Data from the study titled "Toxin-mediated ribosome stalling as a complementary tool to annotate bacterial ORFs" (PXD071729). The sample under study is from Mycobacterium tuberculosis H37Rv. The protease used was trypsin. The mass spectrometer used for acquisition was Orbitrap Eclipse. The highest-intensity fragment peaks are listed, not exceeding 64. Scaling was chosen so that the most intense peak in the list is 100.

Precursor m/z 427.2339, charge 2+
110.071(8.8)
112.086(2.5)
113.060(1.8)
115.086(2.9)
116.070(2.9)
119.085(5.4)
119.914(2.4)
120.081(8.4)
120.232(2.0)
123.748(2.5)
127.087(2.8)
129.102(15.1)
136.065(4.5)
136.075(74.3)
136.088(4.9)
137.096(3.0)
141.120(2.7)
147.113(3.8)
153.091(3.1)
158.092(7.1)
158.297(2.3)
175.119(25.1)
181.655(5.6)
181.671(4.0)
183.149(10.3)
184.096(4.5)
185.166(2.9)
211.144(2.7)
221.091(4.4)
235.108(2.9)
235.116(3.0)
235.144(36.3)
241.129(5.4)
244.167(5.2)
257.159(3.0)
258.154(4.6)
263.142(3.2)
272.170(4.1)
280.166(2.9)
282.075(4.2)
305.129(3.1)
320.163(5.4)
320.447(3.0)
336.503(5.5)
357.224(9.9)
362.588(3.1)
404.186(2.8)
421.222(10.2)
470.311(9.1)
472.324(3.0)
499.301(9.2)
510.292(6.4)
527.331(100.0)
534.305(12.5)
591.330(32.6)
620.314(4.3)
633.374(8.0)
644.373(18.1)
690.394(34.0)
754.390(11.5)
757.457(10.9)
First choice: VYGLVM[+15.9949]R
Posterior probability: 0.99
Mods: oxidation on M6
Formula: C38H64N10O10S
Precursor error: +0.6 ppm
Explained intensity: 64%
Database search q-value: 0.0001
From protein: ECF RNA polymerase sigma factor SigK (sigK, P9WGH7)
Annotation:
immonium R-NH3	112.09
immonium Y	136.08
y1-NH3	158.09
y1	175.12
a2	235.14
y2-CH4SO	258.15
b2	263.14
y2-NH3	305.13
b3	320.16
y3-CH4SO	357.22
y3	421.22
y4-CH4SO	470.31
y5-CH4SO	527.33
y4	534.31
y5	591.33
y6-CH4SO	690.39
y6	754.39